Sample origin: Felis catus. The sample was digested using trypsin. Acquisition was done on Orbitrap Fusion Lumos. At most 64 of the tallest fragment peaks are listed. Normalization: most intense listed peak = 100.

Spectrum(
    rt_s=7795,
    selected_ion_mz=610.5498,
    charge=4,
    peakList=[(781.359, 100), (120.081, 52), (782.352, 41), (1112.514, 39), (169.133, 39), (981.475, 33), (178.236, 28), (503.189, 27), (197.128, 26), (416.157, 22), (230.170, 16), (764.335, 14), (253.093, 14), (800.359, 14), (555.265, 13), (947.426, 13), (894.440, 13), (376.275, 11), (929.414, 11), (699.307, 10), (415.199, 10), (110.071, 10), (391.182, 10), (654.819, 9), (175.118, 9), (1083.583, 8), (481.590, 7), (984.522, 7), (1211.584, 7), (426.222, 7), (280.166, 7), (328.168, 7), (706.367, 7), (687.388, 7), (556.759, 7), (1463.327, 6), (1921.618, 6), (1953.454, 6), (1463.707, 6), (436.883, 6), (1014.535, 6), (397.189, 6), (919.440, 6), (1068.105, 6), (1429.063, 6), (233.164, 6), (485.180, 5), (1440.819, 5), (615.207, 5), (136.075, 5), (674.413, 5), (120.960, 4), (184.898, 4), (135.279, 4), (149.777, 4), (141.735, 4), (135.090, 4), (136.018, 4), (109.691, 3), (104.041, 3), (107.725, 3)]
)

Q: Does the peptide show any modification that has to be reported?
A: No modifications to list.

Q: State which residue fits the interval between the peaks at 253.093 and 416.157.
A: The gap amounts to 163.064; the matching residue is tyrosine (Y) at residue mass 163.063.

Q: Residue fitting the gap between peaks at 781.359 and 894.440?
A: Here the gap is 113.081, a match for leucine or isoleucine (L/I) with its residue mass of 113.084.

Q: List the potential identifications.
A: DHYSPVTFLAPVMSLPEEHNR [0.99]

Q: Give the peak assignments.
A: y1 +R (175.118) | y3 +HN (426.222) | y4 +E (555.265) | y6 +PE (781.359) | y6^2+ (391.182) | y7 +L (894.440) | y8 +S (981.475) | y9 +M (1112.514) | y9^2+ (556.759) | y10 +V (1211.584) | y11^2+ +P (654.819) | y11^3+ (436.883) | b2 +DH (253.093) | b3 +Y (416.157) | b4 +S (503.189) | b6 +PV (699.307) | b7 +T (800.359) | b8 +F (947.426) | y6-17 (764.335) | b4-18 (485.180) | b7-18 (782.352) | b8-18 (929.414) | int PV-28 (169.133) | int PV (197.128) | int PVM (328.168) | int PVMS (415.199) | immonium H (110.071) | immonium F (120.081) | immonium Y (136.075)

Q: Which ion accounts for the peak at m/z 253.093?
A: The m/z 253.093 peak is b2, meaning the first 2 residues (DH), charge 1+.

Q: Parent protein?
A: Lipopolysaccharide-binding protein (LBP, A0ABI8A2Q5), residues 271 to 291.